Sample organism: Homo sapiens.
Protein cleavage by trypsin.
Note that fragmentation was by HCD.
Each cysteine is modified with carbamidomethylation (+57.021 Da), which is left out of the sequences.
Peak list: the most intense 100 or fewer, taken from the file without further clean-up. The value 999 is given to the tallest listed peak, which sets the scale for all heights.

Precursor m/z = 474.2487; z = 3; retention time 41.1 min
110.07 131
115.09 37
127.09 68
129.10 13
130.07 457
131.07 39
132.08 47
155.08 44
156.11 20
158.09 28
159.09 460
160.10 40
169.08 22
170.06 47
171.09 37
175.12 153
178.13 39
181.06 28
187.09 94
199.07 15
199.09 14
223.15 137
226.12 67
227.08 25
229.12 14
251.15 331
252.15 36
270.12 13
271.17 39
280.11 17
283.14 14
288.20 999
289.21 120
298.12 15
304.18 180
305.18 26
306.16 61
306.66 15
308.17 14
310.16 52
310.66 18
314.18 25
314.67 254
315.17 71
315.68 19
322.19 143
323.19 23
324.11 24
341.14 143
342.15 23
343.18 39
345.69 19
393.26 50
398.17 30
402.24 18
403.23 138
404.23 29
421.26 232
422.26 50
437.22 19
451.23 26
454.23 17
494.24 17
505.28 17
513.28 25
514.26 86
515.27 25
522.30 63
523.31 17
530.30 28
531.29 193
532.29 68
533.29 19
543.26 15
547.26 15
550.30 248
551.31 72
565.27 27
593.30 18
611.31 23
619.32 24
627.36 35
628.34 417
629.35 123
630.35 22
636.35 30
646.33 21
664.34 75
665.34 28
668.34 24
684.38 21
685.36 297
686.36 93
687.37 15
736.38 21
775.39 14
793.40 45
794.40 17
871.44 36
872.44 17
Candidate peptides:
#1 HLAVEWGPQN[Deamidated]IR, secure
Mods: deamidation on N10
Elemental formula: C64H97N19O18
Monoisotopic mass: 1419.7259 Da
Explained intensity: 80%
Bonds covered: 10 of 11
Protein match: Peroxisomal 2,4-dienoyl-CoA reductase [(3E)-enoyl-CoA-producing] (DECR2, Q9NUI1)
Location: 191-202
Precursor neutral mass: 1419.724 Da
Matched peaks: y(1) 175.12 | y(2) 288.20 | y(3) 403.23 | y(4) 531.29 | y(5) 628.34 | y(5)++ 314.67 | y(6) 685.36 | y(6)++ 343.18 | y(7) 871.44 | b(2) 251.15 | b(3) 322.19 | b(4) 421.26 | b(5) 550.30 | b(6) 736.38 | b(7) 793.40 | y(1)-NH3 158.09 | y(2)-NH3 271.17 | y(4)-H2O 513.28 | y(4)-NH3 514.26 | y(5)-NH3 611.31 | y(5)-NH3++ 306.16 | y(6)-NH3 668.34 | b(3)-H2O 304.18 | b(7)-H2O 775.39 | a(2) 223.15 | a(4) 393.26 | a(5) 522.30 | internal-GP-CO 127.09 | internal-GP 155.08 | internal-PQ 226.12 | internal-VE 229.12 | internal-GPQ 283.14 | internal-PQN[Deamidated] 341.14 | internal-GPQN[Deamidated] 398.17 | internal-PQN[Deamidated]I 454.23 | imm H 110.07 | imm W 159.09 | imm W 13C 160.10 | b(2) 13C 252.15 | y(2) 13C 289.21 | b(3)-H2O 13C 305.18 | y(5)-NH3++ 13C 306.66 | y(5)++ 13C 315.17 | y(5)++ 13C2 315.68 | b(3) 13C 323.19 | internal-PQN[Deamidated] 13C 342.15 | y(3) 13C 404.23 | b(4) 13C 422.26 | y(4)-NH3 13C 515.27 | a(5) 13C 523.31 | y(4) 13C 532.29 | y(4) 13C2 533.29 | b(5) 13C 551.31 | y(5) 13C 629.35 | y(5) 13C2 630.35 | y(6) 13C 686.36 | y(6) 13C2 687.37 | b(7) 13C 794.40 | y(7) 13C 872.44